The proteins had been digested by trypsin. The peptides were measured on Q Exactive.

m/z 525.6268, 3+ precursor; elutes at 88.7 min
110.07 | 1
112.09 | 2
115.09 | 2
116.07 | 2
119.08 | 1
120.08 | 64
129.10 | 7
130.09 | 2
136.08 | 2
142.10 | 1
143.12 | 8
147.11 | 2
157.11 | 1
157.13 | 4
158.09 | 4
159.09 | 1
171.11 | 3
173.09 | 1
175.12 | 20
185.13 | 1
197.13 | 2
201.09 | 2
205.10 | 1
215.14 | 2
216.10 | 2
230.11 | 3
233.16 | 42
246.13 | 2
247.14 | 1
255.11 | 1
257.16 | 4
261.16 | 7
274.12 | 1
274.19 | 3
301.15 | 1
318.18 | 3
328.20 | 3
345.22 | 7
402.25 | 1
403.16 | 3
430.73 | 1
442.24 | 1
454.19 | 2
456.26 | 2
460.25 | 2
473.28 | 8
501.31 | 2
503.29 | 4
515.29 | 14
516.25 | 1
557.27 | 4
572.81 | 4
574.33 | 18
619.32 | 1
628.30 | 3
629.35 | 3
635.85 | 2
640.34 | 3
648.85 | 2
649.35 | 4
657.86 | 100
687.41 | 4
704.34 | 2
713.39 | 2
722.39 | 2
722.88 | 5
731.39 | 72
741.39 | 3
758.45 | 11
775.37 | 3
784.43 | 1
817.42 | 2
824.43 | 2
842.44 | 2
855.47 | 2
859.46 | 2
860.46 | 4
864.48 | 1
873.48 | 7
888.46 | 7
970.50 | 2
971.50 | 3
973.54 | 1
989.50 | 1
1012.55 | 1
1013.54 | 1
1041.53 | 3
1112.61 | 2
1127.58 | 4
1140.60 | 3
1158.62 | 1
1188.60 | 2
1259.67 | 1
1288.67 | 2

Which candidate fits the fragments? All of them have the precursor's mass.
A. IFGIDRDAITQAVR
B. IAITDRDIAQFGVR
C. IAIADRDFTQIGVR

A

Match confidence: firm, 99%
Peak annotations:
mz,ion
657.86,y12++
731.39,y13++
120.08,Imm-F
233.16,a2
175.12,y1
574.33,y5
515.29,y9++
758.45,y7
143.12,internal-GI-CO
473.28,y4
261.16,b2
873.48,y8
345.22,y3
888.46,b8
722.88,y13-NH3++
687.41,y6
649.35,y12-NH3++
860.46,a8
157.13,internal-AI-CO
572.81,y10++
1127.58,y10-NH3
257.16,y2-NH3
158.09,y1-NH3
629.35,y11++
230.11,internal-TQ
171.11,internal-GI
328.20,y3-NH3
318.18,b3
274.19,y2
855.47,y8-H2O
648.85,y12-H2O++
456.26,y4-NH3
215.14,internal-IT
112.09,Imm-R-NH3
197.13,internal-IT-H2O
722.39,y13-H2O++
817.42,b7
442.24,internal-GIDR
185.13,internal-AI
301.15,internal-TQA
1012.55,y9-NH3
205.10,internal-FG
157.11,y1-H2O